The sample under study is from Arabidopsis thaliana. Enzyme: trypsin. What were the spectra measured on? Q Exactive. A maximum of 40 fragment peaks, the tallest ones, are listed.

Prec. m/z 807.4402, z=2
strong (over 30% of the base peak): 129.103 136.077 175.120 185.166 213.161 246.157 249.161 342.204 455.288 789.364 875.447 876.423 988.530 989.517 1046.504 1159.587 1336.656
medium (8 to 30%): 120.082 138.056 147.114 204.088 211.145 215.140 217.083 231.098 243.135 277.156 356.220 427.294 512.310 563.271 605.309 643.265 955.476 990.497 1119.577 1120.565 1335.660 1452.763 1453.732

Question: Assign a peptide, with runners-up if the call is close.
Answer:
- VLEIIGISPEEAESK (99%)

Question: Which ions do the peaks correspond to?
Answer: 1046.504 y10 | 342.204 b3 | 213.161 b2 | 789.364 y7 | 1159.587 y11 | 185.166 a2 | 455.288 b4 | 129.103 y1-H2O | 356.220 int LEI | 427.294 a4 | 147.114 y1 | 563.271 y5

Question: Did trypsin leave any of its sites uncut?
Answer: Zero missed sites.

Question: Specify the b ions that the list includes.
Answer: b2, b3 and b4.

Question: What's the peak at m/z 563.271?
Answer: The peak at m/z 563.271 is assigned to y5, which represents the last 5 residues (EAESK), charge 1+.